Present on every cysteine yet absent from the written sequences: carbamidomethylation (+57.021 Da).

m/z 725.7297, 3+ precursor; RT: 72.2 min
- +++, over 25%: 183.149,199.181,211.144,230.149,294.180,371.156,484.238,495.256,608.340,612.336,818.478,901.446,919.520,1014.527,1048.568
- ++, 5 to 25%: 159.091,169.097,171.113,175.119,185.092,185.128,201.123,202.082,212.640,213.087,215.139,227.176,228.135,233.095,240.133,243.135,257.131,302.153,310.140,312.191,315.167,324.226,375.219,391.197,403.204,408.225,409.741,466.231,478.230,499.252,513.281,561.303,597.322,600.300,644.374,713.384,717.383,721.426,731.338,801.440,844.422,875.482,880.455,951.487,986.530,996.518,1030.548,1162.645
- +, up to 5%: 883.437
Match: GLMTKPSGEIIETPIISNFK [99%]
Formula: C98H163N23O30S | Order not shown by the fragments: G1-L2, K5-E9, F19-K20
Fragment assignments: 818.48 -> y7, 495.26 -> y4, 608.34 -> y5, 901.45 -> b9, 1014.53 -> b10, 183.15 -> int(PI-CO), 199.18 -> int(II-CO), 211.14 -> int(PI), 371.16 -> int(PSGE), 919.52 -> y8, 294.18 -> y2, 230.15 -> int(TK), 1048.57 -> y9, 484.24 -> int(PSGEI), 171.11 -> b2, 721.43 -> y6, 227.18 -> int(II), 409.74 -> y7²⁺, 243.14 -> int(EI), 403.20 -> b4, 408.23 -> y3, 215.14 -> int(EI-CO), 324.23 -> int(PII), 1030.55 -> y9-H2O, 996.52 -> b10-H2O, 233.10 -> int(MT), 499.25 -> b10-NH3²⁺, 185.09 -> int(PS), 478.23 -> y4-NH3, 202.08 -> int(SN), 391.20 -> y3-NH3, 201.12 -> int(IS), 312.19 -> int(TPI), 986.53 -> a10, 302.15 -> b3, 597.32 -> int(PSGEII), 875.48 -> b17-H2O²⁺, 513.28 -> b5-H2O, 315.17 -> int(ISN), 883.44 -> b9-H2O

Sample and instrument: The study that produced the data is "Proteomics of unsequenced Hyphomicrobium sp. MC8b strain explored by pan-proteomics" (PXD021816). This sample is of Hyphomicrobium sp. MC8b origin. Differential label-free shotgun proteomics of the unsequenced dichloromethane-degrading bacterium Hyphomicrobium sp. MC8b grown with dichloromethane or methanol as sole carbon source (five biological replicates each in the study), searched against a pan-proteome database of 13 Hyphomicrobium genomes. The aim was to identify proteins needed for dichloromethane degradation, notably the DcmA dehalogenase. Experimental condition: strain: MC8b; material: cells; medium: mineral minimal medium; time: exponential phase; genome: PRJEB40967. The protease here was trypsin. Spectra from Q Exactive HF.